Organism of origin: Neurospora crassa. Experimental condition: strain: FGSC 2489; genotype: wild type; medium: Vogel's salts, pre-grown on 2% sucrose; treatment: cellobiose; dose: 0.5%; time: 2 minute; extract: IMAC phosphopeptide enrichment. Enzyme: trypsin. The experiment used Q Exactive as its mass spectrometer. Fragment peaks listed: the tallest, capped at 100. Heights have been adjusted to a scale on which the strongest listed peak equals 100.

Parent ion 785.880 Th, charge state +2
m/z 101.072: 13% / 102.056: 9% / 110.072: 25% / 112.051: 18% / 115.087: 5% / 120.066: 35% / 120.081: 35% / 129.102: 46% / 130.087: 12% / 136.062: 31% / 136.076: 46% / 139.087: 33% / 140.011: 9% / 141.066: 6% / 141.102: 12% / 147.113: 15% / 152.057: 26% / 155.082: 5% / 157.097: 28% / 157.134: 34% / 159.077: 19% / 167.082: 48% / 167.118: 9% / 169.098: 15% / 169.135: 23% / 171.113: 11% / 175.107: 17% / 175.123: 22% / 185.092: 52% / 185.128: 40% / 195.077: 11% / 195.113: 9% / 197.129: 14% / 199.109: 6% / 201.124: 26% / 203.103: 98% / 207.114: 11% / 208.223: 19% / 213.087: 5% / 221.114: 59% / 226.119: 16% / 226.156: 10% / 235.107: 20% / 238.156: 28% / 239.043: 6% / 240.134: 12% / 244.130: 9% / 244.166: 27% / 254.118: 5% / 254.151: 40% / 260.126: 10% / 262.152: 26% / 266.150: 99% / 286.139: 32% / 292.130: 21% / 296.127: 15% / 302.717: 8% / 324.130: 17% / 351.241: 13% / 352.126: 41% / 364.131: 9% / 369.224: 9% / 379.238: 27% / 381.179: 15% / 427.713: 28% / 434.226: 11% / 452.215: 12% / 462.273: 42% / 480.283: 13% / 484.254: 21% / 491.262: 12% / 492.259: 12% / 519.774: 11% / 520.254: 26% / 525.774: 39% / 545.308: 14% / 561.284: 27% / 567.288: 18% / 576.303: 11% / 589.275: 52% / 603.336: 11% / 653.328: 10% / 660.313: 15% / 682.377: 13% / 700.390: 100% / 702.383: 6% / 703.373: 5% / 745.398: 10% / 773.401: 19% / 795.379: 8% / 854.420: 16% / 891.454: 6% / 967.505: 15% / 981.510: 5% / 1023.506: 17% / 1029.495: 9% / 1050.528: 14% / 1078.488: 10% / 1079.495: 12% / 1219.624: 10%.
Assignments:
y1-H2O	102.056
imm. H	110.072
y1	120.066
a2	157.134
b2-H2O	167.118
b2	185.128
y2-H2O	203.103
y2	221.114
b3-H3PO4	254.151
int(PPA)	266.150
int(VDA)	286.139
a3	324.130
b3	352.126
int(PPALT)	480.283
b10-H3PO4 2+	484.254
b11-H3PO4 2+	519.774
int(PVDAH)	520.254
b12-H3PO4 2+	576.303
y6	603.336
y7-H2O	682.377
y7	700.390
b8-H3PO4	773.401
b10-H3PO4	967.505
y10	1023.506
y12	1219.624
Interpretation: IAS[+79.9663]PVDAHPPALTTT
Confidence: 0.99
Runners-up: -
Molecular formula: C66H108N17O25P | Calculated monoisotopic mass: 1569.7440 Da | Bond coverage: 7 of 14 | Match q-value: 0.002